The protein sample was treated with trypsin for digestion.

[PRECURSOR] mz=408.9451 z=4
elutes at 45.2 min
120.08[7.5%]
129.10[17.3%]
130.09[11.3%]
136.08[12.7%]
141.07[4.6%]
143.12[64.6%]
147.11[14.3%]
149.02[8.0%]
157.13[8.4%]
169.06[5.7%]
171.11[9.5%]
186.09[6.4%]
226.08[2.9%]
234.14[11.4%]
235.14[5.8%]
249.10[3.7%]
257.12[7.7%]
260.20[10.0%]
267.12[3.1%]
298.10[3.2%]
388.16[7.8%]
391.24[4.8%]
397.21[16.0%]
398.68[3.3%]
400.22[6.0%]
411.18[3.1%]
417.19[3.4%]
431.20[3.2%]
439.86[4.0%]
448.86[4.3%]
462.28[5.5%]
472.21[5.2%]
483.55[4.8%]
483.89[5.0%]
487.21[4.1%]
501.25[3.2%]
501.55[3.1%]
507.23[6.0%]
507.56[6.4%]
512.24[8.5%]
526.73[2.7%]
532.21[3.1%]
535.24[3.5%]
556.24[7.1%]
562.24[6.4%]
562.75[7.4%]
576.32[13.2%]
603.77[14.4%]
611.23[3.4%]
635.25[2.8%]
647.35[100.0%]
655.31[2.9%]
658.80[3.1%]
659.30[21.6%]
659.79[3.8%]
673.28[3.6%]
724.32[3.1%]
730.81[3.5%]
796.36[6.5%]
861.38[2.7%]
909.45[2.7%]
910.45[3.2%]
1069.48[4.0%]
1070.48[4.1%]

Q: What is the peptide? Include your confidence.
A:
- LANQHC(cam)IHFDYSK (firm, 99%)

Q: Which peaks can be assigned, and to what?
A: 120.08 [immonium F], 129.10 [y1-H2O], 130.09 [y1-NH3], 136.08 [immonium Y], 147.11 [y1], 157.13 [a2], 234.14 [y2], 397.21 [y3], 398.68 [y6²⁺], 411.18 [int HC(cam)I], 483.55 [y11³⁺], 483.89 [y11³⁺ 13C], 507.23 [y12³⁺], 507.56 [y12³⁺ 13C], 512.24 [y4], 526.73 [y8-NH3²⁺], 535.24 [y8²⁺], 603.77 [y9²⁺], 658.80 [y10-H2O²⁺], 659.30 [y5], 724.32 [b6], 796.36 [y6], 909.45 [y7], 910.45 [y7 13C], 1069.48 [y8], 1070.48 [y8 13C]
Probable co-eluting peptide: GIANAMLK/2 at m/z 409.23, with 171.11 [b2], 260.20 [y2], 391.24 [y3], 462.28 [y4], 576.32 [y5], 647.35 [y6]